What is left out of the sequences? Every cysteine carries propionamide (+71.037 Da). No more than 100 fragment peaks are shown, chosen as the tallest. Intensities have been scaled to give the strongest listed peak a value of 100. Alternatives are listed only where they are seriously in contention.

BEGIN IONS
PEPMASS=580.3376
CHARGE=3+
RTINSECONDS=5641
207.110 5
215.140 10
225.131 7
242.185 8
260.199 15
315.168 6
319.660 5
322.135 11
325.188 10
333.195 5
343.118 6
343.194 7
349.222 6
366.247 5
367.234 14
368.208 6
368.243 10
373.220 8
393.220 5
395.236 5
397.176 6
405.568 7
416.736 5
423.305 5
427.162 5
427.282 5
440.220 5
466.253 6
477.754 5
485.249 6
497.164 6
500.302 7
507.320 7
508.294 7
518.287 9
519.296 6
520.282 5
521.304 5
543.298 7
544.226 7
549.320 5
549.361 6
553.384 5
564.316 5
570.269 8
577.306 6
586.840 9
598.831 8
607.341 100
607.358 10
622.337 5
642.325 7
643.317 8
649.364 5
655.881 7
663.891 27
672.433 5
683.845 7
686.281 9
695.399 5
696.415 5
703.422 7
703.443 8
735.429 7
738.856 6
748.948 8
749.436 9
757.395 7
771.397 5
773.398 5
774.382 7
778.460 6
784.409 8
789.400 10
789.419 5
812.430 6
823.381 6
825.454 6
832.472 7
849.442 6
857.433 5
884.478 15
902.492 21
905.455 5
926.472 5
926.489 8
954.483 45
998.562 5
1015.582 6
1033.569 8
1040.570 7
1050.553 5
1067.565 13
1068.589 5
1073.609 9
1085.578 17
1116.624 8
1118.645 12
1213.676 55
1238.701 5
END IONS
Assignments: a2 at 215.14, y2-H2O at 242.19, y2 at 260.20, b4-H2O at 395.24, y8²⁺ at 508.29, y4 at 518.29, y10-NH3²⁺ at 598.83, y10²⁺ at 607.34, y11²⁺ at 663.89, y13²⁺ at 748.95, y6-H2O at 771.40, y6 at 789.42, y7-H2O at 884.48, y7 at 902.49, y8-NH3 at 998.56, y8 at 1015.58, y9 at 1116.62, y10 at 1213.68
Suggested sequence: ELGIIPTIIRDEELK
P(correct): 99%
Modified residues: none; Calculated monoisotopic mass: 1737.9877 Da; Protein match: Probable aminopeptidase NPEPL1 (NPEPL1, Q8NDH3); Taxon: Homo sapiens; Neutral mass: 1737.991 Da

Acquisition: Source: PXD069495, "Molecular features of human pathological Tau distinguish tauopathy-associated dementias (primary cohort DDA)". Taxon: Homo sapiens. Sample conditions: material: cerebral cortex; clinical group: Alzheimer disease; extract: sarkosyl-insoluble fraction. The digest was prepared with trypsin. The peptides were measured on timsTOF Pro.